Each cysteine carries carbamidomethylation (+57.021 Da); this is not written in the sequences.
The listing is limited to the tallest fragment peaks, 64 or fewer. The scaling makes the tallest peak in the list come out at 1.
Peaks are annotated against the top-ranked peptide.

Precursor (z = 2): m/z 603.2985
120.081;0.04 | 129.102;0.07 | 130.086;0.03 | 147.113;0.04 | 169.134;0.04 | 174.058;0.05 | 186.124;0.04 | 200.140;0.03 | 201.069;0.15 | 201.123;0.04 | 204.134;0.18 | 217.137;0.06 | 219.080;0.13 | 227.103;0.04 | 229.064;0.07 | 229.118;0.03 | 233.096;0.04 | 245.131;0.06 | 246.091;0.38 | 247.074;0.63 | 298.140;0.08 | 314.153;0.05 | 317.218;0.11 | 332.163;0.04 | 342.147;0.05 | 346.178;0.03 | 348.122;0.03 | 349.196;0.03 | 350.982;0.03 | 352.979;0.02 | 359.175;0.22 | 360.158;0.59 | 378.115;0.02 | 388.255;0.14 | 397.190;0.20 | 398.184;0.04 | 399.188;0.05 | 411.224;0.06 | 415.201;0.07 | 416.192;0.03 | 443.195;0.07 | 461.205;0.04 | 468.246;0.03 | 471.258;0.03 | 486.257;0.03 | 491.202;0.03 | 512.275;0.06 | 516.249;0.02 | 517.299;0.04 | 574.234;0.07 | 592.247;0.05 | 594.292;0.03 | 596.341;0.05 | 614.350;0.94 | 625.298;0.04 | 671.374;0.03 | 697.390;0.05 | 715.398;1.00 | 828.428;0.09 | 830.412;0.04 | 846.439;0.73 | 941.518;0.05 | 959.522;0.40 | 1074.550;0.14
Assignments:
129.102  y1-H2O
130.086  y1-NH3
147.113  y1
186.124  y2-H2O
201.123  int. N[Deamidated]L-CO
204.134  y2
217.137  int. LM-CO
219.080  a2
227.103  int. PE
229.064  b2-H2O
229.118  int. N[Deamidated]L
233.096  int. MT
245.131  int. LM
247.074  b2
298.140  int. PEA
317.218  y3
332.163  a3
342.147  b3-H2O
346.178  int. LMT
349.196  y7-H2O²⁺
360.158  b3
388.255  y4
399.188  int. TPEA
411.224  int. PEAL
461.205  int. N[Deamidated]LMT
468.246  int. PEALG
471.258  y9-H2O²⁺
491.202  b4
517.299  y5
574.234  b5-H2O
592.247  b5
594.292  parent-H2O²⁺
596.341  y6-H2O
614.350  y6
697.390  y7-H2O
715.398  y7
828.428  y8-H2O
846.439  y8
941.518  y9-H2O
959.522  y9
1074.550  y10
Candidates, best first:
1. MN[Deamidated]LMTPEALGK (firm)
Chemical formula: C51H88N12O17S2
Precursor mass error: -0.6 ppm
Share of listed intensity explained: 79%
Bond coverage: 10 of 10
Source protein: Exocyst complex component 8 (EXOC8, Q8IYI6)
Protein positions: 578-588
Observed mass: 1204.582 Da
Residues the ladder does not order: none

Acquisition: The biological material was derived from Homo sapiens. The peptides result from digestion with trypsin. The method of fragmentation was HCD.